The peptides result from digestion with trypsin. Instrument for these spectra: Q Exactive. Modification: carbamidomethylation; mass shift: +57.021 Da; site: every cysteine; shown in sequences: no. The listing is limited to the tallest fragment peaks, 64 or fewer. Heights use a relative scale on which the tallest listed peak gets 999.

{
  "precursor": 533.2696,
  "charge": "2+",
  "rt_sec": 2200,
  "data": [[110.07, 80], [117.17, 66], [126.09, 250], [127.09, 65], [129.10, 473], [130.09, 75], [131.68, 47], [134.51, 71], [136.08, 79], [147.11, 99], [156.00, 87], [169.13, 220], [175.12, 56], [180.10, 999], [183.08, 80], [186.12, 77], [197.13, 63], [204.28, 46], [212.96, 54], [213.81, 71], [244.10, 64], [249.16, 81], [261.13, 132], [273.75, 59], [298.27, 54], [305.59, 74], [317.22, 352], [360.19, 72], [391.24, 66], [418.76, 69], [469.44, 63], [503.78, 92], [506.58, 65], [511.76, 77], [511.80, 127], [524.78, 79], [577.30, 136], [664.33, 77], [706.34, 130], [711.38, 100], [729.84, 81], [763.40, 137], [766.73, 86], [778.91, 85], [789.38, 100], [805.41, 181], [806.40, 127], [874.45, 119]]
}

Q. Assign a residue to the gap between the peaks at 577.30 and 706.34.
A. The residue mass of glutamate (E) is 129.04, which matches the gap of 129.04.

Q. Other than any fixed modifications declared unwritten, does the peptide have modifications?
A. Yes, the peptide carries oxidation on M2 and acetylation on K7.

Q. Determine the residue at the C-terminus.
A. It is lysine (K).

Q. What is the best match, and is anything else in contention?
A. LM(ox)VEMEK(ac)K [firm]

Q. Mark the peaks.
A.
126.09 immonium K(ac)-NH3
129.10 y1-H2O
130.09 y1-NH3
147.11 y1
197.13 b2-CH4SO
261.13 b2
317.22 y2
360.19 b3
577.30 y4
706.34 y5
805.41 y6

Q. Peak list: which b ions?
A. b2 and b3.

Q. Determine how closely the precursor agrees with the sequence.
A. Taking 533.2696 as the calculated m/z, the error equals 0.0 ppm.

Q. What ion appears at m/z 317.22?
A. m/z 317.22 is y2: the last 2 residues (KK), charge 1+.

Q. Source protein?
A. Creatine kinase M-type (Ckm, P07310), residues 359 to 366.